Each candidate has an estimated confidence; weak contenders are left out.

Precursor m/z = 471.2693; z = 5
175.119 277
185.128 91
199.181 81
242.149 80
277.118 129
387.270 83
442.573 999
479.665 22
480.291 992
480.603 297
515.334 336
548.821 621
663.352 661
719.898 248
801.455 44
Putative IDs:
1. ALLQVFELLGGDHPLVGVYRR [good]
Precursor mass error: -0.5 ppm; Share of listed intensity explained: 84%; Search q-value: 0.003; Source protein: Thioredoxin (trx, Q88QI2); Species: Pseudomonas putida; Neutral mass: 2351.310 Da
Peak labels:
y1 175.12
b2 185.13
LQ internal 242.15
FE internal 277.12
y12+++ 442.57
y8++ 480.29
y9++ 548.82
y12++ 663.35
y13++ 719.90
b7 801.46

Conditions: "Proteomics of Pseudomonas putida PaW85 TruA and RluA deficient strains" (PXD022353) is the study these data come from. Source species: Pseudomonas putida KT2440. Conditions of this sample: strain: PaW85 (KT2440 isogenic); material: whole cells; genotype: truA deletion; medium: M9 glucose + casamino acids; time: mid-log phase. The peptides result from digestion with trypsin. Mass spectrometer used: LTQ Orbitrap XL.